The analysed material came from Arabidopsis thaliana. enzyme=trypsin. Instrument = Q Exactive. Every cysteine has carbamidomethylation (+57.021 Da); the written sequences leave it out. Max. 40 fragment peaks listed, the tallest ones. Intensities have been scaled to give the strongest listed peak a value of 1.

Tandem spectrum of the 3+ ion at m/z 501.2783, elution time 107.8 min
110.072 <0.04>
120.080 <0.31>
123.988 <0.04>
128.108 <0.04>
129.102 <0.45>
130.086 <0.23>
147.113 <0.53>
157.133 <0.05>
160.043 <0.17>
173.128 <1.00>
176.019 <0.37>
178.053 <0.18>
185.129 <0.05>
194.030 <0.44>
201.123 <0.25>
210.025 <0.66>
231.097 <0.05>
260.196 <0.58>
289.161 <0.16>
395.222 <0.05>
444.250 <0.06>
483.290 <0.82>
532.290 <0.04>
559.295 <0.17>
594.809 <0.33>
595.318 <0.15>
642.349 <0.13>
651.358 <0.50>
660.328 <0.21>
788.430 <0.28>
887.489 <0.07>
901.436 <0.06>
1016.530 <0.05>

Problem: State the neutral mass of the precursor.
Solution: 1500.813 Da; that is (m/z − 1.00728) times 3.

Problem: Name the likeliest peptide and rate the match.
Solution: SILATEVKELENR
Match probability: 99%
Also possible: none in contention

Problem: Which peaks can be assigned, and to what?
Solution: 173.13 (a2), 651.36 (y11^2+), 594.81 (y10^2+), 788.43 (y6), 201.12 (b2), 660.33 (y5), 559.30 (y9^2+), 289.16 (y2), 642.35 (y11-H2O^2+), 887.49 (y7), 444.25 (y7^2+), 1016.53 (y8)